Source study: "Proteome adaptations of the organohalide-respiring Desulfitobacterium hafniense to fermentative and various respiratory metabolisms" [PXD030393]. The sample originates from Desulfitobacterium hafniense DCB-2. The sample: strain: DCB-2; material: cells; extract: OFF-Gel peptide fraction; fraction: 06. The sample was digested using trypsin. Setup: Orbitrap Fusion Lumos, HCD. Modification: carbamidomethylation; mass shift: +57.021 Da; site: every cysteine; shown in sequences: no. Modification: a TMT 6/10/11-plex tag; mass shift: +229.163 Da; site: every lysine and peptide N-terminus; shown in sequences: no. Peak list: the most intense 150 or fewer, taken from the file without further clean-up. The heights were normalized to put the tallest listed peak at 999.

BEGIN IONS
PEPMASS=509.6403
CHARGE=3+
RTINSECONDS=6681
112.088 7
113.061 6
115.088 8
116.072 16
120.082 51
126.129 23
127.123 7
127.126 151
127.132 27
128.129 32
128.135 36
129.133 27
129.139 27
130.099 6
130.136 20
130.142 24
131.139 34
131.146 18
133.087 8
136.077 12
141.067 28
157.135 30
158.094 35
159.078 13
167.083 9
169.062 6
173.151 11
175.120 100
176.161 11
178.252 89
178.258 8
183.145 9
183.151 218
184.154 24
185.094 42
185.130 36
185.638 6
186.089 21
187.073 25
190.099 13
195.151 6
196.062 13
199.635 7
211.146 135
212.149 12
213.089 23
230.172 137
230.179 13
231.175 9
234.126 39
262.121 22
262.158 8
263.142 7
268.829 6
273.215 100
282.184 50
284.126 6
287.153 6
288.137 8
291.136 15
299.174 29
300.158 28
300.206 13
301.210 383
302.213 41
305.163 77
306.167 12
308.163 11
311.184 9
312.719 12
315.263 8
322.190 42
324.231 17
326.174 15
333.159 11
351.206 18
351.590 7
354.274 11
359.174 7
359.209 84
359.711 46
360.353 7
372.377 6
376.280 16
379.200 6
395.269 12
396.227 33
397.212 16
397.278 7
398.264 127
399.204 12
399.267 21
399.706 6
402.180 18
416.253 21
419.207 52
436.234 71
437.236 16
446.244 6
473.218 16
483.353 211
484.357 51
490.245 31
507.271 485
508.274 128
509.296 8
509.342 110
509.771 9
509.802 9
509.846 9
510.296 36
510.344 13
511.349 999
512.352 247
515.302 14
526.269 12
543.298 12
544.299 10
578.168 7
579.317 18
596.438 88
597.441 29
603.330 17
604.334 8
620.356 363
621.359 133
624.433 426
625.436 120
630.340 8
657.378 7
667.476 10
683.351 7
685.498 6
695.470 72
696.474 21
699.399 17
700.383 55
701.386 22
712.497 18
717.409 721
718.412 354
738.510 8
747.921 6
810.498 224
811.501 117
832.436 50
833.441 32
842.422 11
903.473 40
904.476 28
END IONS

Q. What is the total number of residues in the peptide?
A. Residues: 12.

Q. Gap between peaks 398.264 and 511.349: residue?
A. The gap equals 113.085 and corresponds to leucine or isoleucine (L/I), which has a residue mass of 113.084.

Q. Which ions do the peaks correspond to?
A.
- 112.088: immonium R-NH3
- 120.082: immonium F
- 126.129: reporter
- 127.123: reporter
- 127.126: reporter
- 127.132: reporter
- 128.129: reporter
- 128.135: reporter
- 129.133: reporter
- 129.139: reporter
- 130.136: reporter
- 130.142: reporter
- 131.139: reporter
- 131.146: reporter
- 157.135: int LA-CO
- 158.094: y(1)-NH3
- 159.078: int AD-CO
- 175.120: y(1)
- 183.151: int PL-CO
- 184.154: int PL-CO+i
- 185.094: int DP-CO
- 185.130: int LA
- 186.089: int AN
- 187.073: int AD
- 211.146: int PL
- 212.149: int PL+i
- 213.089: int DP
- 230.172: tag ion
- 231.175: tag ion+i
- 234.126: int NF-CO
- 262.121: int NF
- 273.215: a(1)
- 282.184: int PLA
- 284.126: int ADP
- 299.174: int LAN
- 300.158: int LAD
- 301.210: b(1)
- 302.213: b(1)+i
- 305.163: y(2)-NH3
- 306.167: y(2)-NH3+i
- 322.190: y(2)
- 324.231: int PLL
- 326.174: int DPL
- 333.159: int ANF
- 359.209: y(6)²⁺
- 359.711: y(6)²⁺+i
- 395.269: int PLLA
- 396.227: int PLAN
- 397.212: int LADP
- 398.264: b(2)
- 399.267: b(2)+i
- 419.207: y(3)-NH3
- 436.234: y(3)
- 437.236: y(3)+i
- 446.244: int LANF
- 483.353: a(3)
- 484.357: a(3)+i
- 490.245: y(4)-NH3
- 507.271: y(4)
- 508.274: y(4)+i
- 510.296: int PLLAD
- 511.349: b(3)
- 512.352: b(3)+i
- 543.298: int PLANF
- 596.438: a(4)
- 597.441: a(4)+i
- 603.330: y(5)-NH3
- 604.334: y(5)-NH3+i
- 620.356: y(5)
- 621.359: y(5)+i
- 624.433: b(4)
- 625.436: b(4)+i
- 667.476: a(5)
- 695.470: b(5)
- 696.474: b(5)+i
- 700.383: y(6)-NH3
- 701.386: y(6)-NH3+i
- 717.409: y(6)
- 718.412: y(6)+i
- 810.498: b(6)
- 811.501: b(6)+i
- 832.436: y(7)
- 833.441: y(7)+i
- 903.473: y(8)
- 904.476: y(8)+i

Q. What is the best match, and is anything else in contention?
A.
#1 APLLADPLANFR [99%]

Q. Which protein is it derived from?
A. 2-succinyl-5-enolpyruvyl-6-hydroxy-3-cyclohexene-1-carboxylate synthase (menD, B8FTY8), residues 235 to 246.

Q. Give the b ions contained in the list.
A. b1, b2, b3, b4, b5 and b6.

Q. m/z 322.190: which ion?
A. That peak, m/z 322.190, is y(2): the last 2 residues (FR), charge 1+.

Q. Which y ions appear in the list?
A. y1, y2, y3, y4, y5, y6, y7 and y8.